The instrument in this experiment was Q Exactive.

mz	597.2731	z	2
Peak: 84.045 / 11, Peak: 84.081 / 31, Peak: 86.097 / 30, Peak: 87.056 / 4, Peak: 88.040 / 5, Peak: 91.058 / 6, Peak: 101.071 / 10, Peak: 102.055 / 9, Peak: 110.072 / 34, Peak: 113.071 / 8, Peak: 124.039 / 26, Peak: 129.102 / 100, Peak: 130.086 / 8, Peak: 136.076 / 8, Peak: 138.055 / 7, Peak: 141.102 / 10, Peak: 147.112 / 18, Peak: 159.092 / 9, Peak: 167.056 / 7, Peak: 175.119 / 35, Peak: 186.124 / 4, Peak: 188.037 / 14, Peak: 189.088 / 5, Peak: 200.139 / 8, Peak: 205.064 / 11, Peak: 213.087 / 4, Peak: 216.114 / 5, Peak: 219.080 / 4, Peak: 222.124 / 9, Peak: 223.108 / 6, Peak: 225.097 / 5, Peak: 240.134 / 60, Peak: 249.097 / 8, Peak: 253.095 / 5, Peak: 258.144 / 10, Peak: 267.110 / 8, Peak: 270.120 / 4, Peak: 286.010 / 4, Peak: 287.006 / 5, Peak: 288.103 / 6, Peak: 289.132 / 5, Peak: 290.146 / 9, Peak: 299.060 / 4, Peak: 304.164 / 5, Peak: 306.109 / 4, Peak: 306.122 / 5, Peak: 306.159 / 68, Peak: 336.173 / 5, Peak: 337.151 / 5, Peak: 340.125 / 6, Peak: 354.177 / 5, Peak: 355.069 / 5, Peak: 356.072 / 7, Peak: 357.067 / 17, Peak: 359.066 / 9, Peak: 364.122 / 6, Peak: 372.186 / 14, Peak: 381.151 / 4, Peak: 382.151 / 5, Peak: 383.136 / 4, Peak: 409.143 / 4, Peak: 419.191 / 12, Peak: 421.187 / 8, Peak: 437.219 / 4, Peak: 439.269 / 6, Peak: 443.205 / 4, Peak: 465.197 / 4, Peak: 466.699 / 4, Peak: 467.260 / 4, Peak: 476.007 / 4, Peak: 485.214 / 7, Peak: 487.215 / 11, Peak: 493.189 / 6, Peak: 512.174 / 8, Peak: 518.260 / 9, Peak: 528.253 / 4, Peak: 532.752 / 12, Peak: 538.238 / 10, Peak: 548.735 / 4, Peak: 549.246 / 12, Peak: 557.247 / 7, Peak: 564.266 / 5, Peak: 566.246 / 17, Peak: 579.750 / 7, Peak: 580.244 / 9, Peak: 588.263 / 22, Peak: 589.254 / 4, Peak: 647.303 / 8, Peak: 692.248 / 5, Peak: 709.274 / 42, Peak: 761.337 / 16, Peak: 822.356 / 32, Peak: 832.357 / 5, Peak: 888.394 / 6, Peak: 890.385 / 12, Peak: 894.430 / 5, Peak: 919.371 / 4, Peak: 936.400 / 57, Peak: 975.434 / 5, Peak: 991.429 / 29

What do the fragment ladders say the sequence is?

Precursor at m/z 597.2731 and 2+, hence neutral mass 1192.532 Da.

y ladder from the C-terminus, baseline water + proton = 19.018:
y1 175.119: +156.101 = R
y2 306.159: +131.040 = M
y3 421.187: +115.028 = D
y4 549.246: +128.059 = Q
y5 709.274: +160.028 = C(+57.02)
y6 822.356: +113.082 = L/I
y7 936.400: +114.044 = N
From the end of the y ladder to the whole peptide (MH+): 257.14 = a gap that fits E + K, or R + T (order open)

Reading from the N-terminal end, the b series starts at a proton (1.007):
b2 258.144: +257.137 = a gap that fits E + K, or R + T (order open)
b3 372.186: +114.042 = N
b(n) 888.394: +516.208 = a gap, left open
Remaining mass between the last b ion and MH+ - H2O: 287.13 = a gap that fits M + R, or T + W (order open)

Reading, N- to C-terminus: [gap 257.137]NLC(+57.02)QDMR (unresolved stretches are given as masses). L stands for leucine or isoleucine, which have the same mass.

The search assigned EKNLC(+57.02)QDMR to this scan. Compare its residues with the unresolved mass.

257.137: EK, 257.138 by calculation
Its calculated mass is 1192.533 Da, and the precursor gives 1192.532.

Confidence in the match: near certain
Assignments: 306.159 y_2, 240.134 b_2-H2O, 936.400 y_7, 709.274 y_5, 175.119 y_1, 822.356 y_6, 84.081 K-NH3 immonium, 86.097 L/I immonium, 588.263 parent-H2O^2+, 372.186 b_3, 532.752 y_8^2+, 549.246 y_4, 84.045 E-H2O immonium, 101.071 Q immonium, 258.144 b_2, 102.055 a_1, 421.187 y_3, 888.394 b_7, 88.040 D immonium, 354.177 b_3-H2O, 692.248 y_5-NH3, 289.132 y_2-NH3, 467.260 b_4-H2O, 87.056 N immonium, 919.371 y_7-NH3